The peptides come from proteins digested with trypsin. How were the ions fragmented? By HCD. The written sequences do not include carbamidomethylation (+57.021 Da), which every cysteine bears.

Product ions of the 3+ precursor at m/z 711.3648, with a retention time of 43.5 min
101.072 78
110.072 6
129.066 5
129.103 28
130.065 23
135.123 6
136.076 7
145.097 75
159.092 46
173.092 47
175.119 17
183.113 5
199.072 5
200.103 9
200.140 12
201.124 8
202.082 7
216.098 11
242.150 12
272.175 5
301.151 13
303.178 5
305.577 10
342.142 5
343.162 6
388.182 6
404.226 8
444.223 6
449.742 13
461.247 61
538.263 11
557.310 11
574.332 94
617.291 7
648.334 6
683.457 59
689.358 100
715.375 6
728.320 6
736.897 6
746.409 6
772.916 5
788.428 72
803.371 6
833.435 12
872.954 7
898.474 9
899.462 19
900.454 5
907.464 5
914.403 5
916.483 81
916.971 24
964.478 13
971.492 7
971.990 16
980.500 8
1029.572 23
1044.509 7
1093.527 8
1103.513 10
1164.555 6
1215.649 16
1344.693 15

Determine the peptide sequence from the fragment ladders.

A precursor at m/z 711.3648 with charge 3+ means a neutral mass of 2131.073 Da.

y series, reading in from the C-terminus, initial value water plus a proton (19.018):
y1 175.119: +156.101 = R
y2 303.178: +128.059 = Q
y3 404.226: +101.048 = T
y4 461.247: +57.021 = G
y5 574.332: +113.085 = L/I
y6 689.358: +115.026 = D
y7 788.428: +99.070 = V
y8 916.483: +128.055 = Q
y9 1029.572: +113.089 = L/I
y10 1215.649: +186.077 = W
Step from the final y ion to the whole peptide (MH+): 916.43 = a gap that this step does not resolve

Start at 1.007 (a proton) and follow the b series from the N-terminus:
b2 173.092: +172.085 = possibly A + T
b3 301.151: +128.059 = Q
b4 388.182: +87.031 = S
b(n) 1103.513: +715.331 = a gap that this step does not resolve

Joining the ladders at b 388.182 and y 1215.649: 529.26 = a gap that this step does not resolve

That gives {172.085}QS{529.26}WLQVDLGTQR; these steps do not settle the rest. Leu and Ile weigh the same, so both are written L.

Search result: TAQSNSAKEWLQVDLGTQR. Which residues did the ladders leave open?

172.085: TA, 172.085 by calculation
529.26: NSAKE, 529.250 by calculation
The whole peptide comes to 2131.066 Da, against 2131.073 measured.

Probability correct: 99%
Explained peaks:
101.072 immonium Q
145.097 a(2)
159.092 immonium W
173.092 b(2)
175.119 y(1)
200.103 AQ internal
200.140 AK internal
202.082 SN internal
216.098 QS internal
242.150 LQ internal
301.151 b(3)
303.178 y(2)
343.162 QVD internal
388.182 b(4)
404.226 y(3)
444.223 y(4)-NH3
449.742 y(8)-H2O 2+
461.247 y(4)
557.310 y(5)-NH3
574.332 y(5)
689.358 y(6)
736.897 y(12) 2+
788.428 y(7)
872.954 y(15) 2+
898.474 y(8)-H2O
899.462 y(8)-NH3
900.454 y(8)-NH3 iso1
907.464 y(16)-H2O 2+
916.483 y(8)
971.492 y(17)-H2O 2+
971.990 y(17)-NH3 2+
980.500 y(17) 2+
1029.572 y(9)
1103.513 b(10)
1215.649 y(10)